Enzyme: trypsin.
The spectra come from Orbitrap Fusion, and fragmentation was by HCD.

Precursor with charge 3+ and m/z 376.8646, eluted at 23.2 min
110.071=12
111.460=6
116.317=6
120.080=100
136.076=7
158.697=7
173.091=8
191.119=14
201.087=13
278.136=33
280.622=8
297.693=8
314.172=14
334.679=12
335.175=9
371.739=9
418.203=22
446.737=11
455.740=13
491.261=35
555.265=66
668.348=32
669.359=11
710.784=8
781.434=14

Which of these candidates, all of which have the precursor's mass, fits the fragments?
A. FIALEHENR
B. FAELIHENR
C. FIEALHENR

Choose B, FAELIHENR.

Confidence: near certain
Assignments: 418.203 y3 | 555.265 y4 | 278.136 y4(2+) | 668.348 y5 | 334.679 y5(2+) | 781.434 y6 | 455.740 y7(2+) | 491.261 y8(2+) | 446.737 y7-H2O(2+) | 191.119 a2 | 173.091 int. AE-CO | 201.087 int. AE | 314.172 int. AEL | 110.071 immonium H | 120.080 immonium F